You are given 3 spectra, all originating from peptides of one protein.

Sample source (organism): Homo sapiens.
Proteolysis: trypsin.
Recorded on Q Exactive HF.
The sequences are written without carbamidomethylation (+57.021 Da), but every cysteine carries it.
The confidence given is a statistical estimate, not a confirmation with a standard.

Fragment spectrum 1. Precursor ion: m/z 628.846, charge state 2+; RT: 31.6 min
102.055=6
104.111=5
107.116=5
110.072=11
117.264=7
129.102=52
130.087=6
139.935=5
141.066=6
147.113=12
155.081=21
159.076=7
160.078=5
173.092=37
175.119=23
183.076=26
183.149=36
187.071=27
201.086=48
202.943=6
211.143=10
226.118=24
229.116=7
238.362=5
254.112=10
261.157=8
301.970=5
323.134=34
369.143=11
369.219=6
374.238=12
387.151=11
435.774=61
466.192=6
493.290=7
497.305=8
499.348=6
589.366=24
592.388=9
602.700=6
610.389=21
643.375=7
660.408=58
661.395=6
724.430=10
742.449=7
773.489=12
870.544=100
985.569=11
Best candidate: EAADPLASKLNK, 0.99
Fragment ions:
147.11  y1
261.16  y2
374.24  y3
589.37  y5
660.41  y6
773.49  y7
870.54  y8
435.77  y8²⁺
985.57  y9
493.29  y9²⁺
201.09  b2
387.15  b4
129.10  y1-H2O
130.09  y1-NH3
643.38  y6-NH3
183.08  b2-H2O
254.11  b3-H2O
369.14  b4-H2O
466.19  b5-H2O
102.06  a1
173.09  a2
141.07  int. AS-H2O
159.08  int. AS
183.15  int. PL-CO
187.07  int. AD
211.14  int. PL
497.31  int. PLASK
610.39  int. PLASKL

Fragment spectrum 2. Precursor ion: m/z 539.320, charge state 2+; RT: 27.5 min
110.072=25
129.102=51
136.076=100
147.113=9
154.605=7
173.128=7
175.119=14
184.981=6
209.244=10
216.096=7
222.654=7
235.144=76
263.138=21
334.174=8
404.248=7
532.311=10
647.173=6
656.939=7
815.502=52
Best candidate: YVALVQEKK, 0.99
Fragment ions:
147.11  y1
404.25  y3
532.31  y4
815.50  y7
263.14  b2
334.17  b3
129.10  y1-H2O
235.14  a2
136.08  Y immonium

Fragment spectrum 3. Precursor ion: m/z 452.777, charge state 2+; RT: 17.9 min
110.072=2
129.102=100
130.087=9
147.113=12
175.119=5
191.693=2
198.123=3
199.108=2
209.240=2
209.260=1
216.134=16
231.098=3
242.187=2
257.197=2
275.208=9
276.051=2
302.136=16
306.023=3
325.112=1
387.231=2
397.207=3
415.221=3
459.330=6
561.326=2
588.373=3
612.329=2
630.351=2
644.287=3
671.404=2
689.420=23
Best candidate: SKTEALKK, 0.99
Fragment ions:
147.11  y1
275.21  y2
459.33  y4
588.37  y5
689.42  y6
216.13  b2
630.35  b6
129.10  y1-H2O
130.09  y1-NH3
257.20  y2-H2O
671.40  y6-H2O
198.12  b2-H2O
199.11  b2-NH3
302.14  int. TEA
415.22  int. TEAL

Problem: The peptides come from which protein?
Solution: Coatomer subunit beta (COPB1, P53618).

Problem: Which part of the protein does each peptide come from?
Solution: SKTEALKK (37-44), YVALVQEKK (568-576), EAADPLASKLNK (704-715).

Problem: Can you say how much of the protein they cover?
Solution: Coverage = 29/953 residues = 3%.